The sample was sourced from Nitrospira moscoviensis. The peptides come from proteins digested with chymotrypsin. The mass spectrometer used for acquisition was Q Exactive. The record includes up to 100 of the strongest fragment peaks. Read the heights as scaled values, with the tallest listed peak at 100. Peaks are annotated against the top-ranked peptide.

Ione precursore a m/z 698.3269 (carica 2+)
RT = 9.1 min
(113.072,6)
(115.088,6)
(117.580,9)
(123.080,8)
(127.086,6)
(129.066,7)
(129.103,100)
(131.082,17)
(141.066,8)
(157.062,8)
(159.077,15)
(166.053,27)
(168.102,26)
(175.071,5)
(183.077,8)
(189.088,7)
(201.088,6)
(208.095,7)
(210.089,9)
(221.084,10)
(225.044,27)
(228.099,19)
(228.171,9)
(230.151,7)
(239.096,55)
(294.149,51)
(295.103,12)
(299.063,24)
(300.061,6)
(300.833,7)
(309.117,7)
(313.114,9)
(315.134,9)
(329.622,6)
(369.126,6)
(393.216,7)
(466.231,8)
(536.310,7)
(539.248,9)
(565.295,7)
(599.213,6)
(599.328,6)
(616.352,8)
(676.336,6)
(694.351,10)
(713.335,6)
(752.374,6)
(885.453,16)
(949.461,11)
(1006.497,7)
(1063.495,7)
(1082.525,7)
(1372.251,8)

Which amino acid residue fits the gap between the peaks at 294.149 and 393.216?
The gap is 99.067, which matches valine (V), residue mass 99.068.

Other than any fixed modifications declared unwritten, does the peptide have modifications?
Yes, the following: oxidation on M15.

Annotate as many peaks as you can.
166.05  y1 +M(ox)
294.15  y2 +K
393.22  y3 +V
565.30  y5 +AT
694.35  y6 +E
949.46  y9 +PGT
1006.50  y10 +G
1063.50  y11 +G
159.08  b2 +AS
230.15  y2-CH4SO
676.34  y6-H2O
466.23  y9-H2O(2+)
141.07  b2-H2O
228.10  b3-H2O
315.13  b4-H2O
131.08  a2

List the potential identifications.
ASSSGGPGTEATVKM(ox)
P(correct): 0.99

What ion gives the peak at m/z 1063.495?
m/z 1063.495 corresponds to y11, i.e. the last 11 residues (GGPGTEATVKM), charge 1+.

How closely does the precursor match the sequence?
With a calculated m/z of 698.3247, the error comes to +3.2 ppm.

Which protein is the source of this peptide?
Putative Vitamin B12 transporter BtuB (NITMOv2_1830, A0A0K2GBC1), residues 90 to 104.

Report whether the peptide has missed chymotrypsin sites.
No missed sites.